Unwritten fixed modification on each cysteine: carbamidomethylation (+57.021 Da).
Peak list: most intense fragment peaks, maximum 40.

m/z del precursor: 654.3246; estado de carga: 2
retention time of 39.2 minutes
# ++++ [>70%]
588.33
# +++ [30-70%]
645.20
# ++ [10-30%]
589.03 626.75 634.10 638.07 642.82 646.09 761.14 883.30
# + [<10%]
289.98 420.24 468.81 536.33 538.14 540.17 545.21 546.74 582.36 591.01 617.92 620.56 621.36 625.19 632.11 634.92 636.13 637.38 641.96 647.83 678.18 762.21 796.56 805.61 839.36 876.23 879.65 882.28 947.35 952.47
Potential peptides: {"AFAAADSFDHKK": "98%"}
Modified residues: none | Formula: C59H86N16O18 | Precursor mass error: +3.1 ppm | Share of listed intensity explained: 25% | Precursor neutral mass: 1306.635 Da
Matched peaks:
ion	m/z
y6	761.14
y7 +D	876.23
y8 +A	947.35
y10^2 +AA	545.21
b3 +AFA	289.98
b7	634.10
precursor-H2O^2	645.20
b7 13C	634.92
y6 13C	762.21

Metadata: Proteolysis was carried out with trypsin. The experiment used CID for fragmentation. Expect fragment mass errors of up to 0.5 m/z.